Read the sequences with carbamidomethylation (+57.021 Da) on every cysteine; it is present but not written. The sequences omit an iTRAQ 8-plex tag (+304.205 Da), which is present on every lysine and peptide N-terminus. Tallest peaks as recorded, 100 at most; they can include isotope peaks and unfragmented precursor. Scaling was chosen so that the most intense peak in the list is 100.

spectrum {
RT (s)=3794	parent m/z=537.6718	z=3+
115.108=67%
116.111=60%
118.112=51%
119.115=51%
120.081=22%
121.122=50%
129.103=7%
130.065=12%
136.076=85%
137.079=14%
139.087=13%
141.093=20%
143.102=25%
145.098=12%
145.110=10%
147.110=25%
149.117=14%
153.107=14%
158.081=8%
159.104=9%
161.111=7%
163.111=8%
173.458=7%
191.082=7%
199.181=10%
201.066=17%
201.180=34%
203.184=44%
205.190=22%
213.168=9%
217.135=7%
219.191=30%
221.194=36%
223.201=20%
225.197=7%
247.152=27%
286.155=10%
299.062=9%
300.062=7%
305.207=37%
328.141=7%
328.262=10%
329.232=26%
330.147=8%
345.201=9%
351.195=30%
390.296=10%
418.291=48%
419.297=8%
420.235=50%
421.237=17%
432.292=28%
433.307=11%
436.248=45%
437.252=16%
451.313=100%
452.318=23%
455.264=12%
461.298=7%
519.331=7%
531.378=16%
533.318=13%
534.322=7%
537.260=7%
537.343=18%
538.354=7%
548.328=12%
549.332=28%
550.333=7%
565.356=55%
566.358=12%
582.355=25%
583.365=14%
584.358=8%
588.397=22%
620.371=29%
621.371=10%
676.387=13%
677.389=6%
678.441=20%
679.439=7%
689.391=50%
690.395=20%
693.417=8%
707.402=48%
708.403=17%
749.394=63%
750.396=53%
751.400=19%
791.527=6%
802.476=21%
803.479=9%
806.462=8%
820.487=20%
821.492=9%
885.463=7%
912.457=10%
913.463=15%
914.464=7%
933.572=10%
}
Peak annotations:
115.108 → reporter
116.111 → reporter
118.112 → reporter
119.115 → reporter
121.122 → reporter
433.307 → y1-H2O
436.248 → b1
437.252 → b1 isotope
451.313 → y1
452.318 → y1 isotope
548.328 → y2-NH3
549.332 → b2
550.333 → b2 isotope
565.356 → y2
566.358 → y2 isotope
620.371 → b3
621.371 → b3 isotope
678.441 → y3
679.439 → y3 isotope
689.391 → b4-H2O
690.395 → b4-H2O isotope
707.402 → b4
708.403 → b4 isotope
791.527 → y4
802.476 → b5-H2O
803.479 → b5-H2O isotope
820.487 → b5
821.492 → b5 isotope
933.572 → b6
Plausible peptides:
1) MLASILINK (99%)
PTMs: only the fixed ones; Formula: C59[13C]14H131N17[15N]2O18S; Theoretical neutral mass: 1610.0051 Da; Backbone bonds with an ion: 8 of 8; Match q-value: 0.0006; Precursor neutral mass: 1609.994 Da; Stretches of unproven order: none

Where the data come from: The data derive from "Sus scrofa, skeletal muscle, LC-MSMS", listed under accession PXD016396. The biological source of the sample is Sus scrofa domesticus. Sample conditions: run type: fraction series; strain: Duroc x Landrace x Large White crossbred; material: longissimus dorsi skeletal muscle; multiplexed diets: control (1.31% lysine), lysine deficiency (0.83% lysine), lysine rescue, pooled reference; fraction: 14. Enzyme: trypsin. The spectra come from Orbitrap Fusion, and fragmentation was by HCD.